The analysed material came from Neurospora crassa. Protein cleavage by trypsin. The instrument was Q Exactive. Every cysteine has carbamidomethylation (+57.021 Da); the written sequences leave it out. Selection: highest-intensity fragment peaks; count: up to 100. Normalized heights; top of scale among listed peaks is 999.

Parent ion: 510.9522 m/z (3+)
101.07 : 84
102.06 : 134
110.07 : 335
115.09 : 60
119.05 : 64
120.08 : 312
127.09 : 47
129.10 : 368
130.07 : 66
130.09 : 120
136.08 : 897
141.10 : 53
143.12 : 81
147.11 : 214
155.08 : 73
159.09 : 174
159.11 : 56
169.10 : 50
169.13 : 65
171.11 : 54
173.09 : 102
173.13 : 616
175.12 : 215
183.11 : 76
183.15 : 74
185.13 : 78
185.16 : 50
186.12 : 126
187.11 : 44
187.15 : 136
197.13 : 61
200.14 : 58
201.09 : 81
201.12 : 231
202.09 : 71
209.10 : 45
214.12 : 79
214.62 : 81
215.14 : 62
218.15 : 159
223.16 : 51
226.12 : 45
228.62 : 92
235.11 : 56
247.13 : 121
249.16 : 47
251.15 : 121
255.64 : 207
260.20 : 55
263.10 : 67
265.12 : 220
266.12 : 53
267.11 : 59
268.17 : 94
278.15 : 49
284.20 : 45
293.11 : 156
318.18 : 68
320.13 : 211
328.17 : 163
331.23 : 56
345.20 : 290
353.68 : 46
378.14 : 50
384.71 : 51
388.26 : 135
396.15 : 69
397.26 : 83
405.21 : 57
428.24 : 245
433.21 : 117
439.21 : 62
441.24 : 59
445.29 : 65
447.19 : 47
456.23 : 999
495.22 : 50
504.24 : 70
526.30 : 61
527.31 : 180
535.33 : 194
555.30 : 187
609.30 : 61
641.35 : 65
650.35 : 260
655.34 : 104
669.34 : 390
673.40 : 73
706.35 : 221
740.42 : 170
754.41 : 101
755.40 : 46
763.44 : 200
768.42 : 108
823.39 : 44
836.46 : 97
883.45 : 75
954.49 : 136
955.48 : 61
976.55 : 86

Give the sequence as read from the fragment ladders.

The precursor at m/z 510.9522, charge 3+, has a neutral mass of 1529.835 Da.

Series: y; read from: C-terminus; start: water plus a proton (19.018):
y1 147.11: +128.09 = K
y2 218.15: +71.04 = A
y3 331.23: +113.08 = L/I
y4 388.26: +57.03 = G
y5 535.33: +147.07 = F
y6 650.35: +115.02 = D
y7 763.44: +113.09 = L/I
y9 976.55: +213.11 = a gap that could be G + R, or N + V
From the final y ion to the full peptide (MH+): 554.29 = residues not identified by this step

The b ladder begins at 1.007 (a proton) and is read from the N-terminus:
b ion 328.17: +327.16 = residues not identified by this step
b ion 456.23: +128.06 = Q
b ion 555.30: +99.07 = V
b ion 669.34: +114.04 = N
b ion 768.42: +99.08 = V

Combined: [327.16 Da]QVNVLDFGLAK. These steps give only the mass of each gap. Each L may be isoleucine.

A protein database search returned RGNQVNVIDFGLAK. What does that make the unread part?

RGN weighs 327.166, for the gap of 327.16.
The whole peptide comes to 1529.831 Da, against 1529.835 measured.

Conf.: very high, 99%
Marked peaks: 147.11 y1; 218.15 y2; 331.23 y3; 388.26 y4; 535.33 y5; 268.17 y5²⁺; 650.35 y6; 763.44 y7; 976.55 y9; 328.17 b3; 456.23 b4; 228.62 b4²⁺; 555.30 b5; 278.15 b5²⁺; 669.34 b6; 768.42 b7; 384.71 b7²⁺; 129.10 y1-H2O; 130.09 y1-NH3; 200.14 y2-H2O; 201.12 y2-NH3; 439.21 b4-NH3; 428.24 a4; 527.31 a5; 641.35 a6; 740.42 a7; 318.18 int(FGL); 320.13 int(DFG); 433.21 int(IDFG); 101.07 Imm-Q; 120.08 Imm-F